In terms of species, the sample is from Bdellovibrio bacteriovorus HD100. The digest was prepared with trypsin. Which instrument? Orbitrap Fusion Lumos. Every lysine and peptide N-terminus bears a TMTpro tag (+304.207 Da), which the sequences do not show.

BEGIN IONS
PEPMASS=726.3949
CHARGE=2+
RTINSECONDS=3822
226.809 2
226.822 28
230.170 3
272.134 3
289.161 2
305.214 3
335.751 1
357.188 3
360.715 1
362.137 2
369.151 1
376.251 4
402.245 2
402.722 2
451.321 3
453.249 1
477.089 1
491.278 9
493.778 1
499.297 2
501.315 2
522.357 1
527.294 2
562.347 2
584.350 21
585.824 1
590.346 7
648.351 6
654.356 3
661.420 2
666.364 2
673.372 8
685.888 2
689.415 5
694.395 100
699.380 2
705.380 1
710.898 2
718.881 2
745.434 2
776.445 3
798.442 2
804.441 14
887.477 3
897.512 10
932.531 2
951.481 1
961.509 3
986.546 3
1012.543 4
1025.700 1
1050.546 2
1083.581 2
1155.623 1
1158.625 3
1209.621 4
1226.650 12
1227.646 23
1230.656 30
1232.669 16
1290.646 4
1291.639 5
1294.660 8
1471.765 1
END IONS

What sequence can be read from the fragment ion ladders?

The precursor at m/z 726.3949, charge 2+, has a neutral mass of 1450.775 Da.

y series read C-terminus first; origin at water plus a proton (19.018):
y2 289.161: +270.143 = a gap that fits N + R (order open)
y3 402.245: +113.084 = L/I
y4 501.315: +99.070 = V
y5 648.351: +147.036 = M(+15.99)
y 961.509: +313.158 = residues left unassigned
Step from the last y ion to MH+: 490.27 = a gap that fits W, or A + D, or E + G, after taking off the terminal +304.21 (order open)

The b series is read from the N-terminus and starts from a proton (1.007):
b1 376.251: +375.244 = A with the terminal +304.21
b2 491.278: +115.027 = D
b3 590.346: +99.068 = V
b4 689.415: +99.069 = V
b5 804.441: +115.026 = D
b6 951.481: +147.040 = M(+15.99)
b7 1050.546: +99.065 = V
Between the last b ion and the whole peptide (MH+ - H2O): 383.23 = residues left unassigned

From these steps alone: ADVVDM[Oxidation]VL<270.143>. Leu and Ile weigh the same, so both are written L.

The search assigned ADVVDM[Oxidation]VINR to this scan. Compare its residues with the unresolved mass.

NR weighs 270.144, for the gap of 270.143.
Whole peptide: calculated 1450.777 Da, measured 1450.775.

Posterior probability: 99%
Peaks accounted for:
y2: 289.161
y3: 402.245
y4: 501.315
y5: 648.351
y8: 961.509
b1: 376.251
b2: 491.278
b3: 590.346
b4: 689.415
b5: 804.441
b6: 951.481
b7: 1050.546
y2-NH3: 272.134
y5-CH4SO: 584.350
y6-CH4SO: 699.380
y7-CH4SO: 798.442
y8-CH4SO: 897.512
y9-CH4SO: 1012.543
b6-CH4SO: 887.477
b7-CH4SO: 986.546
a3: 562.347
a4: 661.420
a5: 776.445
precursor-CH4SO 2+: 694.395
whole tag: 305.214